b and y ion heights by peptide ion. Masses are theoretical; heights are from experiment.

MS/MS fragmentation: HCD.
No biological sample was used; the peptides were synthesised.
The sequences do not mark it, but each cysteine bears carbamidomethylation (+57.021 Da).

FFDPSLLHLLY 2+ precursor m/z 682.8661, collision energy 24
182.0812	17	y1
295.1441	51	b2
408.2493	1	y3
410.1711	85	b3
478.2842	18	y8++
479.2451	2	b8++
507.2238	1	b4
535.7871	36	b9++
545.3082	12	y4
592.3292	43	b10++
594.2559	2	b5
609.3319	5	y10++
658.3923	10	y5
707.3399	5	b6
771.4763	4	y6
820.4240	6	b7
858.5084	5	y7
955.5612	100	y8
957.4828	4	b8
1070.5669	97	b9
1183.6510	12	b10
1217.6565	7	y10

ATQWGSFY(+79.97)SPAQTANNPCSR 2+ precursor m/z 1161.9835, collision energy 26
175.1190	9	y1
262.1510	5	y2
301.1506	20	b3
487.2299	16	b4
519.2344	100	y4
544.2514	9	b5
633.2773	26	y5
747.3203	25	y6
818.3574	24	y7
919.4050	51	y8
1011.9119	7	y17++
1021.3815	16	b8
1047.4636	25	y9
1108.4136	7	b9
1215.5535	56	y11
1302.5856	37	y12
1545.6152	18	y13

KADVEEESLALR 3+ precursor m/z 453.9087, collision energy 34
175.1190	36	y1
200.1394	3	b2
236.6657	2	y4++
288.2030	24	y2
315.1663	11	b3
359.2401	100	y3
414.2347	21	b4
472.3242	43	y4
543.2773	20	b5
559.3562	69	y5
672.3199	21	b6
688.3988	18	y6
801.3625	9	b7
817.4414	6	y7
888.3945	7	b8

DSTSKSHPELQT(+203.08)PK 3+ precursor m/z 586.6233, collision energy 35
147.1128	13	y1
203.0663	12	b2
244.1656	100	y2
304.1139	3	b3
391.1460	3	b4
485.2173	11	b9++
541.7593	3	b10++
605.7886	10	b11++
606.2729	20	b6
743.3318	31	b7
778.4017	50	y12++
1082.5112	7	b10
1210.5698	11	b11

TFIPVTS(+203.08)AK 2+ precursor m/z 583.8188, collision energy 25
249.1234	100	b2
362.2074	19	b3
403.2187	18	y6++
459.7608	10	y7++
609.3090	2	y4
708.3774	2	y5
805.4302	92	y6
918.5142	12	y7

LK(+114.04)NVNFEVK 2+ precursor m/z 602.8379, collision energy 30
147.1128	27	y1
246.1812	21	y2
356.2292	13	b2
375.2238	7	y3
470.2722	10	b3
480.2509	2	b7++
522.2922	9	y4
546.2958	38	y8++
569.3406	5	b4
636.3351	20	y5
683.3835	5	b5
735.4036	22	y6
830.4519	5	b6
849.4465	100	y7
959.4945	9	b7
1058.5629	4	b8
1091.5844	14	y8

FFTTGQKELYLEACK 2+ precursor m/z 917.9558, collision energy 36
147.1128	38	y1
295.1441	41	b2
307.1435	100	y2
378.1806	79	y3
396.1918	19	b3
507.2232	28	y4
620.3073	30	y5
682.3195	5	b6
720.3636	4	y12++
783.3705	32	y6
896.4546	25	y7
939.4570	13	b8
1025.4972	23	y8
1052.5411	16	b9
1153.5922	20	y9
1338.6722	11	y11

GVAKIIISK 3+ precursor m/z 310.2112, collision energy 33
147.1128	37	y1
157.0972	15	b2
228.1343	2	b3
234.1448	100	y2
347.2289	43	y3
351.2496	3	y6++
356.2292	4	b4
460.3130	18	y4
469.3133	16	b5
573.3970	22	y5
582.3973	1	b6
701.4920	2	y6

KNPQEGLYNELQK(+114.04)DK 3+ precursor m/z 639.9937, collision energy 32
147.1128	21	y1
243.1452	17	b2
262.1397	22	y2
299.1532	6	b5++
327.6639	4	b6++
373.2138	4	y5++
384.2060	5	b7++
468.2565	15	b4
504.2776	72	y3
587.2804	13	b10++
597.2991	17	b5
632.3362	72	y4
654.3206	62	b6
745.4203	75	y5
767.4046	100	b7
838.4179	6	y13++
874.4629	45	y6
886.4341	5	b14++
930.4680	35	b8
988.5058	64	y7
1044.5109	15	b9
1151.5691	17	y8
1173.5535	17	b10
1321.6747	7	y10

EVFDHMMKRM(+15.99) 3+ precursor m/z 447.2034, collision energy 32
166.0532	37	y1
229.1183	4	b2
322.1544	11	y2
356.6688	6	y5++
425.1982	100	y6++
450.2493	15	y3
482.7117	68	y7++
556.2459	80	y8++
581.2898	47	y4
587.7784	3	b9++
605.7802	5	y9++
712.3303	53	y5
849.3892	4	y6
964.4161	3	y7

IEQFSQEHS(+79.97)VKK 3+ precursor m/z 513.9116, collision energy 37
147.1128	100	y1
243.1339	51	b2
275.2078	43	y2
374.2762	20	y3
468.2209	8	y7++
511.7370	9	y8++
541.2745	10	y4
585.2712	9	y9++
678.3334	7	y5
1022.4667	16	y8

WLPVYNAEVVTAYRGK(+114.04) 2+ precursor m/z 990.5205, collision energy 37
261.1557	11	y1
300.1707	30	b2
318.1772	9	y2
397.2234	7	b3
637.3416	19	y4
708.3787	34	y5
773.3981	11	b6
809.4265	79	y6
908.4948	100	y7
1007.5632	92	y8
1136.6058	78	y9
1207.6429	57	y10
1321.6859	73	y11
1484.7493	64	y12
1583.8176	10	y13
1680.8704	40	y14

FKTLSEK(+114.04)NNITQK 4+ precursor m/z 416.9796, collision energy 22
147.1128	9	y1
188.6132	1	y3++
245.1552	3	y4++
275.1714	8	y2
276.1707	6	b2
289.1708	2	b5++
302.1767	1	y5++
353.6921	3	b6++
359.1981	3	y6++
376.2191	100	y3
377.2183	17	b3
392.8718	5	b9+++
430.5665	2	b10+++
464.2490	2	b11+++
474.7611	2	b7++
480.2671	4	y7++
489.3031	10	y4
490.3024	7	b4
506.6143	2	y12+++
531.7825	8	b8++
544.7884	2	y8++
577.3344	2	b5
588.3044	4	y9++
588.8040	31	b9++
603.3461	2	y5
645.3461	1	b10++
706.3770	2	b6
717.3890	1	y6